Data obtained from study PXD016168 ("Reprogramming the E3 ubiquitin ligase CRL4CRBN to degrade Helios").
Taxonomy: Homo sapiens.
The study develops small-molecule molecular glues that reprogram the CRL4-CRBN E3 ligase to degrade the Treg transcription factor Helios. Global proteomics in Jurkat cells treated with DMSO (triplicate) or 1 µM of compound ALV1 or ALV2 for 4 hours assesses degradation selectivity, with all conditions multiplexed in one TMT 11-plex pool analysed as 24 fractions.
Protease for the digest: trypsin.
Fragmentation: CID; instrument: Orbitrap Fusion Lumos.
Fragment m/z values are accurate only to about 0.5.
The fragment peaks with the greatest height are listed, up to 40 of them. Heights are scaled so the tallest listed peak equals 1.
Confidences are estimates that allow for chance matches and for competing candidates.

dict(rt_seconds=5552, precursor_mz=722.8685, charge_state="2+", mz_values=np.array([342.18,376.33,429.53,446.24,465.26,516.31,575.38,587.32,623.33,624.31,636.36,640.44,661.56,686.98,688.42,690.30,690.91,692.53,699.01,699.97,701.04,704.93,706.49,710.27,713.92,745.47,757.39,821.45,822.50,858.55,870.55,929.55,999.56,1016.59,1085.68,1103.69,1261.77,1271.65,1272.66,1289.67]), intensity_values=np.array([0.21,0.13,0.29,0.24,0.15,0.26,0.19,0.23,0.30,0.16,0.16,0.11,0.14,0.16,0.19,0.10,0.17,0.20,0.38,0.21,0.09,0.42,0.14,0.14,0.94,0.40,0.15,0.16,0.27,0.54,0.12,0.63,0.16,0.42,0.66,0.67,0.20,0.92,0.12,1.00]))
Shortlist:
* [TMT6plex]-TDELGLASSWH (99%)
Elemental formula: C61[13C]4H98N15[15N]O21 | Cleavages seen: 9 of 10 | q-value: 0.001 | Protein: Kinetochore-associated protein 1 (KNTC1, P50748) | Position in protein: 659-669 | Precursor neutral mass: 1443.722 Da | Termini: one end was not made by the enzyme | Order not fixed by the main ion series: T1-D2
Peak identities: b10 1289.67, precursor-H2O++ 713.92, b10-H2O 1271.65, b9 1103.69, b9-H2O 1085.68, b7 929.55, b6 858.55, b8 1016.59, b5 745.47, y4 516.31, b2 446.24, y5 587.32, y2 342.18, a10 1261.77, b4 688.42, b3 575.38, y9 999.56, y7 757.39, b10-H2O M+1 1272.66, y8 870.55